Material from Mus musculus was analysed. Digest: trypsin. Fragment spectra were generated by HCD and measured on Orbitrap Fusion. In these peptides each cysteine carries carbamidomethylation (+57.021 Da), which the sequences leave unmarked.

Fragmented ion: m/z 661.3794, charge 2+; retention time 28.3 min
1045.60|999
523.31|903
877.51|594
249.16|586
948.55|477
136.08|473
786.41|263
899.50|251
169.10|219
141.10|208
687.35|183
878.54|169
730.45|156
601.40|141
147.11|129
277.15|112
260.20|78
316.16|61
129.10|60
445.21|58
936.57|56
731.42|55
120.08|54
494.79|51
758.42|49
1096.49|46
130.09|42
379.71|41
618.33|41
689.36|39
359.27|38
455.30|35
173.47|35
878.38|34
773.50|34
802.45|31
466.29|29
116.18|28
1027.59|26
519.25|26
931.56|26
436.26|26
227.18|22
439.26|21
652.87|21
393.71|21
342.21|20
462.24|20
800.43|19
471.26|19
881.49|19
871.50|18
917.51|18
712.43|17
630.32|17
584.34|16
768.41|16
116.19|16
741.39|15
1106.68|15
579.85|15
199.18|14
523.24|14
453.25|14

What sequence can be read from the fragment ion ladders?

From precursor m/z 661.3794 and charge 2+, the neutral mass comes to 1320.744 Da.

The y-ion series, read from the C-terminus, with a start of 19.018 (water plus a proton):
y1 147.11: +128.09 = K
y2 260.20: +113.09 = L/I
y3 359.27: +99.07 = V
y ion 601.40: +242.13 = tentatively E + L/I, or K + N, order unknown
y ion 730.45: +129.05 = E
y ion 877.51: +147.06 = F
y ion 948.55: +71.04 = A
y ion 1045.60: +97.05 = P
How far from the last y ion to MH+? 276.15 = tentatively L/I + Y, order unknown

Result: {276.15}PAFE{242.13}VLK, incomplete where a mass is shown. L = Leu or Ile.

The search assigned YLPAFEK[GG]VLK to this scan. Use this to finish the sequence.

Gap 276.15 -> YL (276.147)
Gap 242.13 -> K[GG] (242.138)
Its calculated mass is 1320.744 Da, and the precursor gives 1320.744.

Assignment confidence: 99%
Annotation: {"1045.60": "y8", "523.31": "y8^2", "877.51": "y6", "249.16": "a2", "948.55": "y7", "136.08": "imm. Y", "786.41": "int(PAFEK[GG]V)", "169.10": "int(PA)", "141.10": "int(PA-CO)", "687.35": "int(PAFEK[GG])", "730.45": "y5", "601.40": "y4", "147.11": "y1", "277.15": "b2", "260.20": "y2", "316.16": "int(PAF)", "129.10": "y1-H2O", "445.21": "int(PAFE)", "120.08": "imm. F", "130.09": "y1-NH3", "618.33": "int(FEK[GG]V)", "359.27": "y3", "455.30": "int(K[GG]VL)", "1027.59": "y8-H2O", "519.25": "int(FEK[GG])", "439.26": "y6^2", "652.87": "p-NH3^2", "342.21": "int(K[GG]V)", "471.26": "int(EK[GG]V)", "712.43": "y5-H2O", "584.34": "int(EK[GG]VL)", "579.85": "y9^2", "453.25": "int(EK[GG]V-H2O)"}